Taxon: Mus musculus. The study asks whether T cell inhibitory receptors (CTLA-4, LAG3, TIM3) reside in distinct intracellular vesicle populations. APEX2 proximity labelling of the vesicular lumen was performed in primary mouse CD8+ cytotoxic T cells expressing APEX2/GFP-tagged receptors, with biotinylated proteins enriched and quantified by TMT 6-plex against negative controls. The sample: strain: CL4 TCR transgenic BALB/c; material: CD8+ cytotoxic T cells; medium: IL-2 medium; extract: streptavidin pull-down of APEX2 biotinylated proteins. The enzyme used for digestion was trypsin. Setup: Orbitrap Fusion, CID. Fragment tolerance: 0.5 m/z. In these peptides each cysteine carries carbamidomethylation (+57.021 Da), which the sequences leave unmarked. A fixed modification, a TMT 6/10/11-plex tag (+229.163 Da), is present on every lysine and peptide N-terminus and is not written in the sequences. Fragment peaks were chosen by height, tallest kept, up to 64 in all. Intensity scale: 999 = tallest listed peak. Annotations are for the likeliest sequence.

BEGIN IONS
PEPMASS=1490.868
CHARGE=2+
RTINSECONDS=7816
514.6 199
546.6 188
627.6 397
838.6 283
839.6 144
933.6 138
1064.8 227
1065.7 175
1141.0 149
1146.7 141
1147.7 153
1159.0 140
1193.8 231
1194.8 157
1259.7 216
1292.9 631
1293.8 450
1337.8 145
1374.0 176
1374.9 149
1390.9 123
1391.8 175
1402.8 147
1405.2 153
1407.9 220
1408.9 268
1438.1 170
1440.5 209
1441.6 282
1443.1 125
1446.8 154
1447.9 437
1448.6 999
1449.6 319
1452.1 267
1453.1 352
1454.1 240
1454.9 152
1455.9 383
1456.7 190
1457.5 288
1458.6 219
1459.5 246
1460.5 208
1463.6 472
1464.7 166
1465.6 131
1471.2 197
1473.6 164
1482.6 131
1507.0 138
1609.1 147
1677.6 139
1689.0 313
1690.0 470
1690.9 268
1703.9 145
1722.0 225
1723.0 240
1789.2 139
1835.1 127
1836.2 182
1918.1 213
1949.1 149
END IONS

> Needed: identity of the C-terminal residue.
K, lysine.

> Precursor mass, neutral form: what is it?
From (m/z − 1.00728) × 2 we get 2979.721 Da.

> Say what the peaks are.
y(3) at 546.6, y(5) at 838.6, y(7) at 1064.8, y(8) at 1193.8, y(9) at 1292.9, y(10) at 1407.9, y(11) at 1507.0, y(13) at 1722.0, y(14) at 1835.1, b(4) at 627.6, b(9) at 1146.7, b(11) at 1374.0, b(14) at 1689.0, y(6)-H2O at 933.6, y(10)-NH3 at 1390.9, y(5) 13C at 839.6, y(7) 13C at 1065.7, y(8) 13C at 1194.8, y(9) 13C at 1293.8, b(11) 13C at 1374.9, y(13) 13C at 1723.0

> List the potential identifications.
- GQVLPAHTLLNTVDVELIYEGIK | very strong, 99%

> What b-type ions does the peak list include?
b4, b9, b11 and b14.

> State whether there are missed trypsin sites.
No.

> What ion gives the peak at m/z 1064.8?
m/z 1064.8 is identified as y(7), representing the last 7 residues (LIYEGIK), charge 1+.

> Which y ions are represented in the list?
y3, y5, y7, y8, y9, y10, y11, y13 and y14.